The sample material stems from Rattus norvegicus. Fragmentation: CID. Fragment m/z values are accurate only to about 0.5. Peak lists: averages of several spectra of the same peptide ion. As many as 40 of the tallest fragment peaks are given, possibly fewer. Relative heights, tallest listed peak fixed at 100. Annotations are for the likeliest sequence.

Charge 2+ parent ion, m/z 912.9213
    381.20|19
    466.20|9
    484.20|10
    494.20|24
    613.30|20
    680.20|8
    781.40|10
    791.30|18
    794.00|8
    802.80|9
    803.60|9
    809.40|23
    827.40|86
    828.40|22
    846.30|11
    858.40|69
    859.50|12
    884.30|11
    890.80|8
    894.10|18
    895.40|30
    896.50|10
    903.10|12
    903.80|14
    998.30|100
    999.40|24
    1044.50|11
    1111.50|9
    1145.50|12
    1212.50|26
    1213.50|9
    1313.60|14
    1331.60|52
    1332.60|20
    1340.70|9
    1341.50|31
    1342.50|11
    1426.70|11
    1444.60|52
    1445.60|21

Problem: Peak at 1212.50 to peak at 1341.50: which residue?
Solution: Here the gap is 129.00, a match for glutamate (E) with its residue mass of 129.04.

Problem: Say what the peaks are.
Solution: y3 381.20; b5-H2O 466.20; b5 484.20; y4 494.20; b6 613.30; y6 680.20; y7 781.40; b8-H2O 809.40; b8 827.40; b8 13C 828.40; b9 884.30; parent-H2O(2+) 903.80; y9 998.30; y9 13C 999.40; b10 1044.50; y10 1111.50; b11 1145.50; y11 1212.50; y11 13C 1213.50; b13-H2O 1313.60; b13 1331.60; b13 13C 1332.60; y12 1341.50; y12 13C 1342.50; b14-H2O 1426.70; b14 1444.60; b14 13C 1445.60

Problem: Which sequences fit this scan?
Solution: SLPSVETLGC[Carbamidomethyl]TSVIC[Carbamidomethyl]SD 0.99

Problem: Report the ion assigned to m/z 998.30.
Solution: At m/z 998.30: y9, corresponding to the last 9 residues (GCTSVICSD), charge 1+.

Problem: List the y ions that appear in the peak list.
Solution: y3, y4, y6, y7, y9, y10, y11 and y12.

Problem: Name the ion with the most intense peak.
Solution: The m/z 998.30 peak is y9, meaning the last 9 residues (GCTSVICSD), charge 1+.